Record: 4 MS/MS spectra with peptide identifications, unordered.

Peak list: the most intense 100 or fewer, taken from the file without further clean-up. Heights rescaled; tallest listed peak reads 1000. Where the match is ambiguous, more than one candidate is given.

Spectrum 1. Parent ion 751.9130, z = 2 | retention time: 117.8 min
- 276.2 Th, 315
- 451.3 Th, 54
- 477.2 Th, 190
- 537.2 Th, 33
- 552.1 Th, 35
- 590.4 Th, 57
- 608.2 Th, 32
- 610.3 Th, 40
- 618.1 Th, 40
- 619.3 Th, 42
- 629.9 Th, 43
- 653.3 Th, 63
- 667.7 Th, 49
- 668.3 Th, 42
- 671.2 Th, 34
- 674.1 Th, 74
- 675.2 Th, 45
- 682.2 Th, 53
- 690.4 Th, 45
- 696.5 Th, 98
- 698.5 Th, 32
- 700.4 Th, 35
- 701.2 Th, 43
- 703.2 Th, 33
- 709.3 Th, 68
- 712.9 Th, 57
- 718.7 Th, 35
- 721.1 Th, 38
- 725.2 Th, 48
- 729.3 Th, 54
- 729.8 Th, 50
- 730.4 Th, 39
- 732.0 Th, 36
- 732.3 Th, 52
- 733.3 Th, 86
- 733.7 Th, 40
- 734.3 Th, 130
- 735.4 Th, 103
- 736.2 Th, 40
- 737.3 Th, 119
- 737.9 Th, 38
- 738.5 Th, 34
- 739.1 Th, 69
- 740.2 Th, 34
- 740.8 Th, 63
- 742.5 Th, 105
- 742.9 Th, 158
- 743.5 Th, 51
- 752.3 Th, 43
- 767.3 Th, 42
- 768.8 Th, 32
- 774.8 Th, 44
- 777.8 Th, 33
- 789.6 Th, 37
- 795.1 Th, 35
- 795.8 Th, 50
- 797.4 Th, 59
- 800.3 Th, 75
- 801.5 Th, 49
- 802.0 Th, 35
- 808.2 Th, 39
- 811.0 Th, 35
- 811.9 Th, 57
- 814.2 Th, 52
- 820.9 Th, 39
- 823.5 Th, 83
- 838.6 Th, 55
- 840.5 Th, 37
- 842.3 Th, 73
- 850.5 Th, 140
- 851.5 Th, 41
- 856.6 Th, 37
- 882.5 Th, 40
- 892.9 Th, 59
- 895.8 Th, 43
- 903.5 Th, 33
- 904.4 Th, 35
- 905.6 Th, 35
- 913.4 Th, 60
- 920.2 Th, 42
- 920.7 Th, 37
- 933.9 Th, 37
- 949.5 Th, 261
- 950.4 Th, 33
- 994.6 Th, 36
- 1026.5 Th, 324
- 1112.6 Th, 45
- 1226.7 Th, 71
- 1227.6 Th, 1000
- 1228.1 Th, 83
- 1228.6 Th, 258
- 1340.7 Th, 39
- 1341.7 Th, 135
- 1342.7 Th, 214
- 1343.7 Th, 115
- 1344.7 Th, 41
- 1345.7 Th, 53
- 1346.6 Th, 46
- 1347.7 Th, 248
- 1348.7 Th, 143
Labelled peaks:
- y2 +TR, 276.2
- y5 +VYD, 653.3
- y7 +FI, 913.4
- y8 +I, 1026.5
- b2 +(tmtpro)-GD, 477.2
- b3 +I, 590.4
- b4 +F, 737.3
- b5 +I, 850.5
- b6 +V, 949.5
- b7 +Y, 1112.6
- b8 +D, 1227.6
- y4-NH3, 537.2
- a4, 709.3
- precursor-H2O++, 742.9
- b5 iso1, 851.5
- b6 iso1, 950.4
Assignment: (tmtpro)-GDIFIVYDTR
Posterior probability: 99%

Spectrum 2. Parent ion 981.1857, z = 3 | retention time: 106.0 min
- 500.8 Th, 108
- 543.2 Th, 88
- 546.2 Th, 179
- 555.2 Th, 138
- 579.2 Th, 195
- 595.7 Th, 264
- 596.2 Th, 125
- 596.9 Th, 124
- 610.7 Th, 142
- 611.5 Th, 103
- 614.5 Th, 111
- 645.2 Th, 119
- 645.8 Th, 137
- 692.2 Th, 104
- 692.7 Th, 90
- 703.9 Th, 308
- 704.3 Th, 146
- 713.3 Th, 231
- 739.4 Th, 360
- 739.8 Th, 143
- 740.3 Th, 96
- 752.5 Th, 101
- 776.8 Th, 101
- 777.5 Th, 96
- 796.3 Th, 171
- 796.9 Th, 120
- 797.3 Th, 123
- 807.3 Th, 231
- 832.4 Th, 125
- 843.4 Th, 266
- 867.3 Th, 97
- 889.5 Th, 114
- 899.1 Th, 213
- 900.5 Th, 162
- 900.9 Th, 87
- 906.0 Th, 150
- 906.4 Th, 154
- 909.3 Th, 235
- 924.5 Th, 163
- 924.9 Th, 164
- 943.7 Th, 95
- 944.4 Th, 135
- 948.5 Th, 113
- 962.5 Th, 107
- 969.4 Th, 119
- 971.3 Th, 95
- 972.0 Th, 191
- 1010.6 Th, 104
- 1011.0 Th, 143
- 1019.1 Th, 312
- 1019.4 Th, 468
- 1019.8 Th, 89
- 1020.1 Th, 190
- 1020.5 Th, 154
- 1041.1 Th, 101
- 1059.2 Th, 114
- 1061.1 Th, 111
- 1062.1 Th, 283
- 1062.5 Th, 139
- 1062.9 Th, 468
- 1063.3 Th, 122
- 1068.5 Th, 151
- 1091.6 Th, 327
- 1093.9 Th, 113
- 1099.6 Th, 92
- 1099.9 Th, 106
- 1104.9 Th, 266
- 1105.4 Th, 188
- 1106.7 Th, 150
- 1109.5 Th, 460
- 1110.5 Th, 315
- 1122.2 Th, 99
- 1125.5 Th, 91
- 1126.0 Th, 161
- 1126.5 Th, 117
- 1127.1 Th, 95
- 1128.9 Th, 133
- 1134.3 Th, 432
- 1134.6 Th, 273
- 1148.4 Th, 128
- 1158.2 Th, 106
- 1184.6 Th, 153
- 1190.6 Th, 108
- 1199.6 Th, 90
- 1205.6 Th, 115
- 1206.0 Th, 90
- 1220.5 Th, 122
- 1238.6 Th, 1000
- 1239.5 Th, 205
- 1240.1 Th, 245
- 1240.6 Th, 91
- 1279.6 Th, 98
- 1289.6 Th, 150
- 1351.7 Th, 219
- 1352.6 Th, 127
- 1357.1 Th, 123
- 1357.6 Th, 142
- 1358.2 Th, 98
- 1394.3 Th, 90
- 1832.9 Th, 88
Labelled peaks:
- y4, 543.2
- y6 +GI, 713.3
- y10, 1109.5
- y10++, 555.2
- y11 +E, 1238.6
- y12 +I, 1351.7
- y15++ +GAL, 796.9
- y20++, 1099.6
- b5, 843.4
- b6 +T, 944.4
- b7 +F, 1091.6
- b10++ +EEG, 703.9
- b11++ +A, 739.4
- b14 +LIE, 1832.9
- y10 iso1, 1110.5
- y11 iso1, 1239.5
- y12 iso1, 1352.6
Assignment: (tmtpro)-LPDNVTFEEGALIEPLSVGIHAC(cam)R
Posterior probability: 99%

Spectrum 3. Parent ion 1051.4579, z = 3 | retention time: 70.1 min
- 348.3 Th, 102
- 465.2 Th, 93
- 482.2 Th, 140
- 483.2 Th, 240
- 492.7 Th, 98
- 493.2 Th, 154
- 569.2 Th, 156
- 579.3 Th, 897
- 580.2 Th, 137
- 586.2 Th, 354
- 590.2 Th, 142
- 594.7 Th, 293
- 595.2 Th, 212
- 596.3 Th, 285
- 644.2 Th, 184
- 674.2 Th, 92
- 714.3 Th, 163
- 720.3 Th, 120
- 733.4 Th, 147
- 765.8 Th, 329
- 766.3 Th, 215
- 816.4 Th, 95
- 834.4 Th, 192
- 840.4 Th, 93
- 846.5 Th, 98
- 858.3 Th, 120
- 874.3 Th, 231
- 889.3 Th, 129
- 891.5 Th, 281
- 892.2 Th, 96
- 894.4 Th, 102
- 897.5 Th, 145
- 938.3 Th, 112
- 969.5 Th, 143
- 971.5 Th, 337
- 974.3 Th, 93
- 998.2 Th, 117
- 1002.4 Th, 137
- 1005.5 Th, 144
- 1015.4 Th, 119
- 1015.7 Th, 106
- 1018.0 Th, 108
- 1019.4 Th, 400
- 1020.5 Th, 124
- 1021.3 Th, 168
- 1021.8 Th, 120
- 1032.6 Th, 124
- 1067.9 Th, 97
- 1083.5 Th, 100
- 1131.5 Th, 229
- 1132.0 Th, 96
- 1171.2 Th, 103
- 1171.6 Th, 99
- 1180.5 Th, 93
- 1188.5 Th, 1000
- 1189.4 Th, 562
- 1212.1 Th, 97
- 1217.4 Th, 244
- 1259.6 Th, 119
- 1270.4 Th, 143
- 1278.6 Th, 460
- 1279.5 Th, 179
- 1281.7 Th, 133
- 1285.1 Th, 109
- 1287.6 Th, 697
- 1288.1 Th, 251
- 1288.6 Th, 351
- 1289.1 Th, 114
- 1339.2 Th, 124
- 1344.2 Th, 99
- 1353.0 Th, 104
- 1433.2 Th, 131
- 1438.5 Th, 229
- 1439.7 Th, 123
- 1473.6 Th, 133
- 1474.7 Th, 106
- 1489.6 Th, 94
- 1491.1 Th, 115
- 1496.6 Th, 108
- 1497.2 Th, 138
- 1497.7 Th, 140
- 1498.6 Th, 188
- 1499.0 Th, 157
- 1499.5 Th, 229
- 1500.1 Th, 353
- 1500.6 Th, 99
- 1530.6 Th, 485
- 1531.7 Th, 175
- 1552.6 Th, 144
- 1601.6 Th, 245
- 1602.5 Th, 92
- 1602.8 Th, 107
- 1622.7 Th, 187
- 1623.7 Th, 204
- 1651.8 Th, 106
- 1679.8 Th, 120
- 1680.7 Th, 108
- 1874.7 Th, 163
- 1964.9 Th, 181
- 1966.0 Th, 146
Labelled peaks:
- y5, 586.2
- y6 +Q, 714.3
- y7 +C(cam), 874.3
- y8 +Q, 1002.4
- y9 +E, 1131.5
- y10 +G, 1188.5
- y10++, 594.7
- y12 +WV, 1473.6
- y13 +G, 1530.6
- y13++, 765.8
- y14 +A, 1601.6
- y16 +C(cam)L, 1874.7
- b1 +(tmtpro)-C(cam), 465.2
- b2 +N, 579.3
- b4 +PG, 733.4
- b5 +T, 834.4
- b6 +G, 891.5
- b7 +Q, 1019.4
- b9 +C(cam)V, 1278.6
- b10 +C(cam), 1438.5
- b12 +LA, 1622.7
- b13 +G, 1679.8
- b13++, 840.4
- b15 +WV, 1964.9
- b24++, 1489.6
- y5-NH3, 569.2
- b5-H2O, 816.4
- y11 or y23++, 1287.6
- b2 iso1, 580.2
- b7 iso1, 1020.5
- y10 iso1, 1189.4
- b9 iso1, 1279.5
- b10 iso1, 1439.7
- y12 iso1, 1474.7
- y13 iso1, 1531.7
- y14 iso1, 1602.5
- b12 iso1, 1623.7
- b13 iso1, 1680.7
- b15 iso1, 1966.0
Assignment: (tmtpro)-C(cam)NPGTGQC(cam)VC(cam)LAGWVGEQC(cam)QHC(cam)GGR
Posterior probability: 99%

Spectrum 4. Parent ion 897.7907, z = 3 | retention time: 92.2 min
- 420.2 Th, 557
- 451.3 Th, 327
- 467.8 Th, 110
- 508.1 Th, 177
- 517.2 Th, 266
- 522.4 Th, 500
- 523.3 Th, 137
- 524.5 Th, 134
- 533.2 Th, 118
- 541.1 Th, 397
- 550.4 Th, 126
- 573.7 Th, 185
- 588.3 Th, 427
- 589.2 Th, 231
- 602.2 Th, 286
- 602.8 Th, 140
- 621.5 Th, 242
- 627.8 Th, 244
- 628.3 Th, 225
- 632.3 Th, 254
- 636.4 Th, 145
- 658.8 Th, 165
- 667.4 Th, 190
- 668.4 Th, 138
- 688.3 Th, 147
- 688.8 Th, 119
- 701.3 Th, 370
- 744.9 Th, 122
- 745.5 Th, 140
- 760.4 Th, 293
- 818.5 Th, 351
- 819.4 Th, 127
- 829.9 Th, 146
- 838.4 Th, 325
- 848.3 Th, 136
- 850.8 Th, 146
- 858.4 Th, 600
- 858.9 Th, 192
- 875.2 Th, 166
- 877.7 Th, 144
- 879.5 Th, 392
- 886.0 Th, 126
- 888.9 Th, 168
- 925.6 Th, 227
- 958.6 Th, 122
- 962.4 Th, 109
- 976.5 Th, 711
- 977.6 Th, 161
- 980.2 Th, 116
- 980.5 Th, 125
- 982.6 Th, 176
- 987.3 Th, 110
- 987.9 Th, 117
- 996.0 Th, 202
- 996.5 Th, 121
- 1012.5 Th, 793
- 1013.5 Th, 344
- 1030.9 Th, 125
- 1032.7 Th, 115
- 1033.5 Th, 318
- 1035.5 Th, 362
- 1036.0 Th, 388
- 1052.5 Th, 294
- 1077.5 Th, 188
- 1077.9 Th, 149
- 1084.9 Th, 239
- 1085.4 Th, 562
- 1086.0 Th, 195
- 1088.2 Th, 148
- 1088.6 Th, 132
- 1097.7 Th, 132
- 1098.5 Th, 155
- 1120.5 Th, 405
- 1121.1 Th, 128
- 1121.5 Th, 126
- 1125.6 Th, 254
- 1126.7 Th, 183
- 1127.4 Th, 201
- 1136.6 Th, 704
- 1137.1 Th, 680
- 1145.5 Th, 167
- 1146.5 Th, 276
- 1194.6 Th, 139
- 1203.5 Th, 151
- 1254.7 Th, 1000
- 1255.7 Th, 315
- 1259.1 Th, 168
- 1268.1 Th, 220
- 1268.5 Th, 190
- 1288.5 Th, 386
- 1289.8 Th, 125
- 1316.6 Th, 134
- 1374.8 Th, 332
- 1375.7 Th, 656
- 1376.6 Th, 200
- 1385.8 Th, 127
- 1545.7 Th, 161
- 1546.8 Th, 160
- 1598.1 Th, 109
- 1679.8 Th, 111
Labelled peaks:
- y4, 517.2
- y5 +A, 588.3
- y6 +I, 701.3
- y7 +H, 838.4
- y8 +S, 925.6
- y9 +S, 1012.5
- y10 +L, 1125.6
- y11 +Y, 1288.5
- y12 +S, 1375.7
- y12++, 688.3
- y13++ +L, 744.9
- y14 +G, 1545.7
- y15++ +L, 829.9
- y16++ +G, 858.4
- y19++ +QTD, 1030.9
- y21++ +PD, 1136.6
- b1 +(tmtpro)-D, 420.2
- b3 +PD, 632.3
- b4 +Q, 760.4
- b6 +TD, 976.5
- b7 +G, 1033.5
- b8 +L, 1146.5
- b9 +G, 1203.5
- b10 +L, 1316.6
- b13 +SYL, 1679.8
- b16++ +SSH, 996.0
- b17++ +I, 1052.5
- b19++ +AN, 1145.5
- b20++ +V, 1194.6
- b21++ +E, 1259.1
- y20++ or b18++, 1088.2
- b6 iso1, 977.6
- y9 iso1, 1013.5
- y10 iso1, 1126.7
- y12 iso1, 1376.6
- y14 iso1, 1546.8
Assignment: (tmtpro)-DPDQTDGLGLSYLSSHIANVER
Posterior probability: 99%

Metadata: The analysed material came from Macaca mulatta. Seminal fluid proteins digested on S-Trap micro with trypsin, labelled with TMTpro 18-plex in two plexes with pooled references; 2D reversed-phase fractionation (20 fractions), 140-min LC, Orbitrap Fusion SPS-MS3. Cleavage enzyme: trypsin. Data were collected on Orbitrap Fusion. MS2 resolution: low (0.5 m/z tolerance).